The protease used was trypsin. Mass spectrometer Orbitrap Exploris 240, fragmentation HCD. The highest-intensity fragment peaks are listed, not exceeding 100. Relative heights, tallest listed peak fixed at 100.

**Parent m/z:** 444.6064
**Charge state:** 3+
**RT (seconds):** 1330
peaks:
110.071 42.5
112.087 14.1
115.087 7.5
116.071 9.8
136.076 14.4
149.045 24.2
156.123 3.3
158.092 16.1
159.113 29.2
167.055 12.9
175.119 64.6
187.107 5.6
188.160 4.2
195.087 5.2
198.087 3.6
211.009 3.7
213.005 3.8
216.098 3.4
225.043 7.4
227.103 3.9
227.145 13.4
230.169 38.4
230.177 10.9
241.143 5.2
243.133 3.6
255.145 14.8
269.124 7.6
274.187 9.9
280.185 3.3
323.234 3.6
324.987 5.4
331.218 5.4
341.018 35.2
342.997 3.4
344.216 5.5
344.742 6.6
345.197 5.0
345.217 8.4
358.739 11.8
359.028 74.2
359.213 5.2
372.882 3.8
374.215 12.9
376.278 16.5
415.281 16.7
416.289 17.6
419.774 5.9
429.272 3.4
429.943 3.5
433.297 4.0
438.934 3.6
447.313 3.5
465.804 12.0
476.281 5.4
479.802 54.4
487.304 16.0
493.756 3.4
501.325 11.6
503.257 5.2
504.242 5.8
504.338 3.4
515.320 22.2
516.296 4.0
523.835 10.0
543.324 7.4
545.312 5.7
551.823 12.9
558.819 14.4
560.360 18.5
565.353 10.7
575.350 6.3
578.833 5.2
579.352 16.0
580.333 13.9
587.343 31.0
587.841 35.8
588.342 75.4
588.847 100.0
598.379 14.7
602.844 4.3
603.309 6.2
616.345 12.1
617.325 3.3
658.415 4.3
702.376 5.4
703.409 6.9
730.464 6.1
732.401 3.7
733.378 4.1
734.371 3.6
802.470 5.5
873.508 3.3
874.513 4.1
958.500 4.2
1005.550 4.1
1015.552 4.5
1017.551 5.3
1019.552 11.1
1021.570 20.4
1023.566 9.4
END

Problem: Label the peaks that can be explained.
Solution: y1 (175.119), y3 (374.215), y4 (503.257), y5 (616.345), y6 2+ (487.304), b1 (359.213), b2 2+ (358.739), b3 2+ (415.281), b4 2+ (479.802), b5 2+ (515.320), b6 2+ (579.352), y1-NH3 (158.092), a1 (331.218), parent-NH3 3+ (438.934), Imm-R-NH3 (112.087), tag ion (230.169)

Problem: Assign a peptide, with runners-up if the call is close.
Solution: [+229.1629]-EK[+229.1629]LEAQR, probability 98%

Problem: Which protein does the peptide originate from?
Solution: A-kinase anchor protein 12 (Akap12, Q9WTQ5), residues 838 to 844.

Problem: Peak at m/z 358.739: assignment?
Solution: m/z 358.739, ion b2 2+, the first 2 residues (EK), charge 2+.

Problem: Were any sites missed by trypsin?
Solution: Uncut after K2; total 1.

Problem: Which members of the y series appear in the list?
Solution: y1, y3, y4, y5 and y6.